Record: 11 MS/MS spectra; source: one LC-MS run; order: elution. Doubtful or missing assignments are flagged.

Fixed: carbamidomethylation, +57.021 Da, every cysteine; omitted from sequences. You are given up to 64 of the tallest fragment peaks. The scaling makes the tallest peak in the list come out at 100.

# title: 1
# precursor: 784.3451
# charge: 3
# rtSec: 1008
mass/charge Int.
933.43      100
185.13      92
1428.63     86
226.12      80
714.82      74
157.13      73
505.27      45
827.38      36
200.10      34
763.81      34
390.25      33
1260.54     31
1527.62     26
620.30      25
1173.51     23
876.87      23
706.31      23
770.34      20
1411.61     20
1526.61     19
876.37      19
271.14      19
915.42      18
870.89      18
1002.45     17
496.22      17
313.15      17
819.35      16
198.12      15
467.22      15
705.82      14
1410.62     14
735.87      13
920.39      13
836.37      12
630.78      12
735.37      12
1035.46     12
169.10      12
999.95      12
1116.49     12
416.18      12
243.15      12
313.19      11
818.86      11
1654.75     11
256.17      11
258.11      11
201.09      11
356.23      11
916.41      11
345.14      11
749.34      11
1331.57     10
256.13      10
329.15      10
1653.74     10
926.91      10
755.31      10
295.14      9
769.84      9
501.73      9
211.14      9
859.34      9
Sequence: LAAGAESPQPASGNS(+79.97)PSEDDRSK (confident, 99%)
Molecular formula: C91H148N29O42P
Share of listed intensity explained: 80%
Explained peaks: 390.25 y3+; 505.27 y4+; 620.30 y5+; 749.34 y6+; 836.37 y7+; 933.43 y8+; 467.22 y8++; 1526.61 y14+; 763.81 y14++; 876.37 y16++; 185.13 b2+; 256.17 b3+; 313.19 b4+; 819.35 y7-NH3+; 915.42 y8-H2O+; 1002.45 y9-H3PO4+; 501.73 y9-H3PO4++; 1116.49 y10-H3PO4+; 1173.51 y11-H3PO4+; 1260.54 y12-H3PO4+; 630.78 y12-H3PO4++; 1428.63 y14-H3PO4+; 714.82 y14-H3PO4++; 1653.74 y16-H3PO4+; 827.38 y16-H3PO4++; 870.89 y17-H3PO4++; 157.13 a2+; 169.10 int(PA); 198.12 int(PQ-CO); 200.10 int(AAG); 201.09 int(AE); 226.12 int(PQ); 256.13 int(PAS); 258.11 int(GAE); 271.14 int(AAGA); 295.14 int(SPQ-H2O); 313.15 int(SPQ); 329.15 int(AGAE); 345.14 int(GAES); 876.87 y16++ isotope; 1527.62 y14+ isotope; 1654.75 y16-H3PO4+ isotope

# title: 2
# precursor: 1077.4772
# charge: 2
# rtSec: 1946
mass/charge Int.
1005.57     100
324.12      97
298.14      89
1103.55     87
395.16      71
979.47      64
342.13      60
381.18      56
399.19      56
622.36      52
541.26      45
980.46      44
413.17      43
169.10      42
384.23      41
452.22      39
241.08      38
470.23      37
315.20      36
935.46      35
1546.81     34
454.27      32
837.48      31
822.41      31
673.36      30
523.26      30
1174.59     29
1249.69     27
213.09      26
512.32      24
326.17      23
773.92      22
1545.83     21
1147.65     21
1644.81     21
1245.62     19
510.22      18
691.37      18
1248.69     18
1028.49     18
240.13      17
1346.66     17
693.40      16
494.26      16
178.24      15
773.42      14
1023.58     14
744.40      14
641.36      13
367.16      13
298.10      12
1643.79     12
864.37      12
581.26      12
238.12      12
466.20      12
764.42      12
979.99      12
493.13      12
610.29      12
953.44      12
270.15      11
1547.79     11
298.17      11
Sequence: (+42.01)-S(+79.97)ETAPAETAAPAPVEKS(+79.97)PAK (fairly confident, 85%); (+42.01)-SET(+79.97)APAETAAPAPVEKS(+79.97)PAK (doubtful, 10%)
Localization is not certain.
Molecular formula: C86H142N22O38P2
Share of listed intensity explained: 60%
Explained peaks for the leading candidate: 315.20 y3+; 610.29 y5+; 935.46 y8+; 1103.55 y10+; 1174.59 y11+; 1245.62 y12+; 1346.66 y13+; 1643.79 y16+; 822.41 y16++; 298.17 y3-NH3+; 384.23 y4-H3PO4+; 512.32 y5-H3PO4+; 641.36 y6-H3PO4+; 837.48 y8-H3PO4+; 1005.57 y10-H3PO4+; 1147.65 y12-H3PO4+; 1248.69 y13-H3PO4+; 1545.83 y16-H3PO4+; 773.42 y16-H3PO4++; 241.08 b2-H3PO4+; 342.13 b3-H3PO4+; 413.17 b4-H3PO4+; 493.13 b4-H2O+; 510.22 b5-H3PO4+; 581.26 b6-H3PO4+; 1028.49 prec-H3PO4++; 240.13 int(APA); 270.15 int(TAP); 298.14 int(PAE); 326.17 int(PVE); 399.19 int(ETAP); 454.27 int(PVEK); 494.26 int(PAPVE); 541.26 int(PAETAA); 622.36 int(PAPVEK); 773.92 y16-H3PO4++ isotope; 1644.81 y16+ isotope

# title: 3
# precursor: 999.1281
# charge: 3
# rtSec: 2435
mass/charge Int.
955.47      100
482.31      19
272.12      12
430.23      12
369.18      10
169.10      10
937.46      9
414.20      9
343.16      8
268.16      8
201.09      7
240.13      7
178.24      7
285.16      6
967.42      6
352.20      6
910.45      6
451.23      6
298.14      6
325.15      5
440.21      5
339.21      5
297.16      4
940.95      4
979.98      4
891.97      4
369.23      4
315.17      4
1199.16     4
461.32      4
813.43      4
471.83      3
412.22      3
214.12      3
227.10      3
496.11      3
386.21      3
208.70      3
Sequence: AEAAAAPAVAPGPAQPGHVS(+79.97)PTPATTS(+79.97)PGEK (doubtful, 35%); AEAAAAPAVAPGPAQPGHVSPT(+79.97)PATTS(+79.97)PGEK (doubtful, 10%)
Localization is not certain.
Explained peaks for the leading candidate: 430.23 y4+; 967.42 y9+; 201.09 b2+; 272.12 b3+; 343.16 b4+; 414.20 b5+; 315.17 y3-H2O+; 412.22 y4-H2O+; 325.15 b4-H2O+; 169.10 int(AP); 214.12 int(AAA); 240.13 int(AAP); 268.16 int(PAV); 285.16 int(AAAA); 297.16 int(PAQ); 339.21 int(APAV); 451.23 int(PGPAQ)

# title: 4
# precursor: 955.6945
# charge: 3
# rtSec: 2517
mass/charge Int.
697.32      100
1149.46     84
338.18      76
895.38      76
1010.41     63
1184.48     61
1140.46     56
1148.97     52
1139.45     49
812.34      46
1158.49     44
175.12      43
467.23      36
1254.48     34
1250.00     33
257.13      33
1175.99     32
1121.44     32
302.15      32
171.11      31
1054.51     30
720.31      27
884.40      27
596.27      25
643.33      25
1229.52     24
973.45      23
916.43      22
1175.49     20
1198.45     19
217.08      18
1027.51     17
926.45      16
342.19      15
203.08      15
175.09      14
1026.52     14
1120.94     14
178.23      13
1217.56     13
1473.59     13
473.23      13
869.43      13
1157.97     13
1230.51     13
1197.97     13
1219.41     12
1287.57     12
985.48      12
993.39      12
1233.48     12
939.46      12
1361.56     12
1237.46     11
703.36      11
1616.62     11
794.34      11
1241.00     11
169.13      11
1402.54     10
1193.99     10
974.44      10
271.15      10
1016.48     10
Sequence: GLMAGGRPEGQYS(+79.97)EDEDT(+79.97)DTEEYR (fairly confident, 90%); GLMAGGRPEGQY(+79.97)SEDEDT(+79.97)DTEEYR (doubtful, 5%)
Localization is not certain.
Molecular formula: C110H167N31O53P2S
Share of listed intensity explained: 52%
Explained peaks for the leading candidate: 175.12 y1+; 338.18 y2+; 467.23 y3+; 596.27 y4+; 697.32 y5+; 812.34 y6+; 171.11 b2+; 302.15 b3+; 643.33 b7+; 869.43 b9+; 926.45 b10+; 1054.51 b11+; 895.38 y7-H3PO4+; 1010.41 y8-H3PO4+; 1139.45 y9-H3PO4+; 1219.41 y9-H2O+; 1254.48 y10-H3PO4+; 1197.97 y20-H3PO4++; 1233.48 y21-H3PO4++; 1026.52 a11+; 175.09 int(MA-CO); 203.08 int(MA); 217.08 int(DT); 271.15 int(GGR); 342.19 int(AGGR); 1140.46 y9-H3PO4+ isotope

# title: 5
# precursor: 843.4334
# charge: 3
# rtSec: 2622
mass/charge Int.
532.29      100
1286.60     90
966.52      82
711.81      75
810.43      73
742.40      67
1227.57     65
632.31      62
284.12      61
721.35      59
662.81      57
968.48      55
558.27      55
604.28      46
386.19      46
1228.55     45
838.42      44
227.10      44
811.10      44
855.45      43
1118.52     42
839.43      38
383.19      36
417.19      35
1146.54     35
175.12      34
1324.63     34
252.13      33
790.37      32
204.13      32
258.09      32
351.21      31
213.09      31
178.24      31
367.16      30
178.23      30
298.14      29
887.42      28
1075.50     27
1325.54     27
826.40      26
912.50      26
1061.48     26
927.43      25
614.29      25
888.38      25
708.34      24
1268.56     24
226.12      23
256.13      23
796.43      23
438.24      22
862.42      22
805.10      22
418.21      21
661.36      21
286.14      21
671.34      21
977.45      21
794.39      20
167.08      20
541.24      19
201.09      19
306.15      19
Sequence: MERPGPGIKPGEVVATS(+79.97)PLPCKK (leaning, 75%); MERPGPGIKPGEVVAT(+79.97)SPLPCKK (doubtful, 15%)
Localization is not certain.
Explained peaks for the leading candidate: 532.29 y4+; 417.19 b3+; 286.14 b5++; 838.42 b8+; 966.52 b9+; 810.43 b16++; 418.21 y3-NH3+; 912.50 y8-H3PO4+; 1118.52 b21-H2O++

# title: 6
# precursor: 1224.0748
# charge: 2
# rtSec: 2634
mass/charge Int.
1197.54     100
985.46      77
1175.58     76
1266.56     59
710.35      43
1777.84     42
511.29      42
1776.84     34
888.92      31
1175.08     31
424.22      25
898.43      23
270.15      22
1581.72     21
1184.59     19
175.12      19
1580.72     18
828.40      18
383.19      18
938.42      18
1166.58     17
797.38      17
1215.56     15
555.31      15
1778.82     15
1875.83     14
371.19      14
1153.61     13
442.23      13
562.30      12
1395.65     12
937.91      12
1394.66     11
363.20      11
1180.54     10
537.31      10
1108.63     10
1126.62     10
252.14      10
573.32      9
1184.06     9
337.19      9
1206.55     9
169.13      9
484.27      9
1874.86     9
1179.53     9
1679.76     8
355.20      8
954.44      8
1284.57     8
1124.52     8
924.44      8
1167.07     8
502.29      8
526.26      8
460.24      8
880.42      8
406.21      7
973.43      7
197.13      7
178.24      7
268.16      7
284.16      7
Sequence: LSSLTAPVGEKS(+79.97)PDSTSPSYSTR (confident, 99%)
Molecular formula: C100H164N27O42P
Share of listed intensity explained: 71%
Explained peaks: 175.12 y1+; 363.20 y3+; 526.26 y4+; 710.35 y6+; 797.38 y7+; 898.43 y8+; 985.46 y9+; 1197.54 y11+; 937.91 y17++; 973.43 y18++; 502.29 b5+; 573.32 b6+; 880.42 y8-H2O+; 1179.53 y11-H2O+; 1266.56 y12-H3PO4+; 1394.66 y13-H3PO4+; 1580.72 y15-H3PO4+; 1776.84 y17-H3PO4+; 888.92 y17-H3PO4++; 924.44 y18-H3PO4++; 270.15 b3-H2O+; 484.27 b5-H2O+; 555.31 b6-H2O+; 1175.08 prec-H3PO4++; 1215.56 prec-NH3++; 169.13 int(PV-CO); 197.13 int(PV); 268.16 int(APV); 383.19 int(PVGE); 511.29 int(PVGEK); 1175.58 prec-H3PO4++ isotope; 1180.54 y11-H2O+ isotope; 1581.72 y15-H3PO4+ isotope; 1777.84 y17-H3PO4+ isotope

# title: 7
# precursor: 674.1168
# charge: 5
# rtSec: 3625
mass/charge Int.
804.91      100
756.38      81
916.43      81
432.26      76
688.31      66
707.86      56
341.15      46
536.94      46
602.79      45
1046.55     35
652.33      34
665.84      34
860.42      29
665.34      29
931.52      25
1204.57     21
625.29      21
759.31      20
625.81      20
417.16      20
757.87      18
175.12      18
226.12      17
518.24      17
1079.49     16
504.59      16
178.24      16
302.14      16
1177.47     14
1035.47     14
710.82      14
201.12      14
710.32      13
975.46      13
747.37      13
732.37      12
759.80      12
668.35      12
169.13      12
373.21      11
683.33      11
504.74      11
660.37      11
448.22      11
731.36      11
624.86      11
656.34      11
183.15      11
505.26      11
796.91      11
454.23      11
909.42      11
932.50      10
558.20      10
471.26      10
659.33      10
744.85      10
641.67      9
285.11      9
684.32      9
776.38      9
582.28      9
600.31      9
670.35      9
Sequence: TS(+79.97)PGEERGPWPQDLQPPPLPGHHKDEQEK (leaning, 65%); T(+79.97)SPGEERGPWPQDLQPPPLPGHHKDEQEK (doubtful, 25%)
Localization is not certain.
Explained peaks for the leading candidate: 776.38 y6+; 1204.57 y10+; 602.79 y10++; 659.33 y11++; 707.86 y12++; 756.38 y13++; 504.59 y13+++; 804.91 y14++; 536.94 y14+++; 1177.47 b10+; 759.31 b13++; 448.22 y7-H2O++; 747.37 y13-H2O++; 860.42 y15-NH3++; 1079.49 b10-H3PO4+; 710.32 b13-H3PO4++; 341.15 int(PQD); 454.23 int(PQDL)

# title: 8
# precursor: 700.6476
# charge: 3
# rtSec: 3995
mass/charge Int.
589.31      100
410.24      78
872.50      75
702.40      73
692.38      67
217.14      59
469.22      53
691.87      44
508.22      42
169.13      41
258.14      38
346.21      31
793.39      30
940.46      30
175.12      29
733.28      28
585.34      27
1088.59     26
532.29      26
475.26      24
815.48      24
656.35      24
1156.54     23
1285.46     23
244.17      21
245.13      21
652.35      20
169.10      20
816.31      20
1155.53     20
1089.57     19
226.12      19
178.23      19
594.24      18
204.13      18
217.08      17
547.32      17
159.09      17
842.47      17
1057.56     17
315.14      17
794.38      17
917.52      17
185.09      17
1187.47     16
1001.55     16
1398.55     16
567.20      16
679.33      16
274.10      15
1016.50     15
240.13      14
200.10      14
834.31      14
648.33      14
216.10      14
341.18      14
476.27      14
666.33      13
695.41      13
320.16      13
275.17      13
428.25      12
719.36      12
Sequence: DRQS(+79.97)PSTCSEGLLGWAQK (confident, 98%)
Molecular formula: C84H135N26O33PS
Share of listed intensity explained: 40%
Explained peaks: 275.17 y2+; 346.21 y3+; 532.29 y4+; 589.31 y5+; 702.40 y6+; 815.48 y7+; 872.50 y8+; 1001.55 y9+; 1088.59 y10+; 567.20 b4+; 1285.46 b11+; 1398.55 b12+; 258.14 y2-NH3+; 428.25 y8-NH3++; 666.33 y12-H2O++; 469.22 b4-H3PO4+; 733.28 b6-H2O+; 834.31 b7-H2O+; 1187.47 b11-H3PO4+; 594.24 b11-H3PO4++; 274.10 int(SEG); 159.09 W immonium

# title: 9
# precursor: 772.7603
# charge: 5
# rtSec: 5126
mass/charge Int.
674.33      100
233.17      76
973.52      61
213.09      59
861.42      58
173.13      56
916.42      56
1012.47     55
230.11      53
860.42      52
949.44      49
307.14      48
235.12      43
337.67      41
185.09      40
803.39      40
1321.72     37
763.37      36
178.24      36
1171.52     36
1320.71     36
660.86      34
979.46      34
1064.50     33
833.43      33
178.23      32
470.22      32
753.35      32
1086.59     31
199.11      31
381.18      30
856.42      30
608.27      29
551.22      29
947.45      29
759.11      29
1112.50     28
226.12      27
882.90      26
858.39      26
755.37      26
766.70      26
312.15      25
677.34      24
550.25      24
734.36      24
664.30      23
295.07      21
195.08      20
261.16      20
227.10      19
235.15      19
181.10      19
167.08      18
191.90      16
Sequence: FLPDVS(+79.97)APPPEEPHSDSEGAGSGAQPHLLSVPELCR (doubtful, 25%); FLPDVSAPPPEEPHSDS(+79.97)EGAGSGAQPHLLSVPELCR (doubtful, 15%); FLPDVSAPPPEEPHS(+79.97)DSEGAGSGAQPHLLSVPELCR (doubtful, 15%); FLPDVSAPPPEEPHSDSEGAGS(+79.97)GAQPHLLSVPELCR (doubtful, 10%)
Localization is not certain.
Explained peaks for the leading candidate: 674.33 y5+; 337.67 y5++; 860.42 y7+; 973.52 y8+; 1086.59 y9+; 1320.71 y11+; 660.86 y11++; 261.16 b2+; 233.17 a2+; 312.15 int(PDV); 550.25 int(PPPEE); 861.42 y7+ isotope; 1321.72 y11+ isotope

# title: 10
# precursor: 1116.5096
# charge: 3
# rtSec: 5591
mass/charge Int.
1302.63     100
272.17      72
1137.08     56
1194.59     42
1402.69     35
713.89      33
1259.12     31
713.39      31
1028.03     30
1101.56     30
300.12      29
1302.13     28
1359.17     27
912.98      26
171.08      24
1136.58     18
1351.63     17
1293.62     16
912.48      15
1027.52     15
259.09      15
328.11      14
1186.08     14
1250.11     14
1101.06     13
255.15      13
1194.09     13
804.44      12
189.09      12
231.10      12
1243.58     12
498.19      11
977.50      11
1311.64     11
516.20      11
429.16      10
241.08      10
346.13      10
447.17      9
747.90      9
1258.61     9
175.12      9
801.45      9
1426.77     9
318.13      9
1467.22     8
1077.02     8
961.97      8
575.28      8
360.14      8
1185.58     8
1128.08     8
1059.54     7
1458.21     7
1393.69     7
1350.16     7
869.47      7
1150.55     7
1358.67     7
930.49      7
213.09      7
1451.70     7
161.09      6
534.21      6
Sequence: STEESLSEDAFTESELS(+79.97)PIREELLSSEPR (confident, 99%)
Molecular formula: C137H220N35O60P
Share of listed intensity explained: 51%
Explained peaks: 175.12 y1+; 272.17 y2+; 575.28 y5+; 801.45 y7+; 930.49 y8+; 1059.54 y9+; 713.39 y12++; 1185.58 y20++; 189.09 b2+; 318.13 b3+; 447.17 b4+; 534.21 b5+; 255.15 y2-NH3+; 912.48 y8-H2O+; 747.90 y13-H3PO4++; 804.44 y14-H3PO4++; 1027.52 y18-H3PO4++; 1101.06 y19-H3PO4++; 1136.58 y20-H3PO4++; 1194.09 y21-H3PO4++; 1258.61 y22-H3PO4++; 1302.13 y23-H3PO4++; 1358.67 y24-H3PO4++; 171.08 b2-H2O+; 300.12 b3-H2O+; 429.16 b4-H2O+; 516.20 b5-H2O+; 161.09 a2+; 328.11 int(EES-H2O); 346.13 int(EES); 360.14 int(TEE); 713.89 y12++ isotope; 1028.03 y18-H3PO4++ isotope; 1101.56 y19-H3PO4++ isotope; 1186.08 y20++ isotope

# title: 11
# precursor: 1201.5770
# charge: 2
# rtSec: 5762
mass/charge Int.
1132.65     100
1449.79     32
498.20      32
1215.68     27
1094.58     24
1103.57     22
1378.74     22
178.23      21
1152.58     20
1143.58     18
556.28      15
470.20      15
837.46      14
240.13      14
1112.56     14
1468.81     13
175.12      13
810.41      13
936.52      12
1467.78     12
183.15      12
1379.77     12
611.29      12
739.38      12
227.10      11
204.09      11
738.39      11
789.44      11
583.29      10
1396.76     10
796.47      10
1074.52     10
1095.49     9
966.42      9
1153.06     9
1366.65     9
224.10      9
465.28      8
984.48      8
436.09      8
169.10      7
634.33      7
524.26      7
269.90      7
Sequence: EYGS(+79.97)PLKAYT(+79.97)PVVVTLWYR (leaning, 75%); EY(+79.97)GSPLKAYT(+79.97)PVVVTLWYR (doubtful, 15%)
Localization is not certain.
Explained peaks for the leading candidate: 175.12 y1+; 524.26 y3+; 738.39 y5+; 837.46 y6+; 936.52 y7+; 1132.65 y9+; 1215.68 y10-H3PO4+; 1378.74 y11-H3PO4+; 1449.79 y12-H3PO4+; 789.44 y13-H3PO4++; 1152.58 prec-H3PO4++

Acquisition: Biological source: Mus musculus. The sample: strain: C57; material: sensorimotor cortex homogenate; treatment: monomeric alpha-synuclein (control); time: 3 months post-injection; extract: phosphopeptide enrichment (PolyMAC). Enzyme used for proteolysis: trypsin. The peptide ions were fragmented by HCD; the mass spectrometer was Orbitrap Fusion Lumos.